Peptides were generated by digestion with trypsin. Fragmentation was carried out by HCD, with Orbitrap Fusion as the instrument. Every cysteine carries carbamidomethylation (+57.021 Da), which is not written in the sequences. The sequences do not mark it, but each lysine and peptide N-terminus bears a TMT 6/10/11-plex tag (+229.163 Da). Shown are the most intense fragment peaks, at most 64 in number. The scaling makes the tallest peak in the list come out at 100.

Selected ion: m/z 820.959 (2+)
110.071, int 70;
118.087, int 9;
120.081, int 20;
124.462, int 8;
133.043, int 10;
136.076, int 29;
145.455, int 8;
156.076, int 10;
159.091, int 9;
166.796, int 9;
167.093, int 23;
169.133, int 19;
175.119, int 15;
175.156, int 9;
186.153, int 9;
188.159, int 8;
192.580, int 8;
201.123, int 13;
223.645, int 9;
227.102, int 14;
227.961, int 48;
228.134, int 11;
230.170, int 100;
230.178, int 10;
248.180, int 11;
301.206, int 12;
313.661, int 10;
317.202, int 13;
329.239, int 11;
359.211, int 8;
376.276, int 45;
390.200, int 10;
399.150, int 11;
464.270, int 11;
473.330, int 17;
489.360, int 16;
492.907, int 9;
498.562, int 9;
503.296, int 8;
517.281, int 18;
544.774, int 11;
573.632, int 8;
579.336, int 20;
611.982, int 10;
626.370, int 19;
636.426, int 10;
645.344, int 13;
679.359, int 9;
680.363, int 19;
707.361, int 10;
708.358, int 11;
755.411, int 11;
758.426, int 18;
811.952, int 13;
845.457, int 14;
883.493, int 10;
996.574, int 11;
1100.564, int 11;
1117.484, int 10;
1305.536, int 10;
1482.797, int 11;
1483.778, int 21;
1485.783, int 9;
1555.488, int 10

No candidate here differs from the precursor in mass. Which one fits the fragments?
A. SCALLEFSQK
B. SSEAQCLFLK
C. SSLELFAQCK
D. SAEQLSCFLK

Option D, SAEQLSCFLK. b and y ion matches: 2 for A, 4 for B, 2 for C and 10 for D.

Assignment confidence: very high, 99%
Peak identities: 120.081 -> Imm-F | 133.043 -> Imm-C(cam) | 230.170 -> whole tag | 317.202 -> b1 | 376.276 -> y1 | 489.360 -> y2 | 517.281 -> b3 | 636.426 -> y3 | 645.344 -> b4 | 758.426 -> b5 | 811.952 -> p-18^2 | 845.457 -> b6 | 883.493 -> y5 | 996.574 -> y6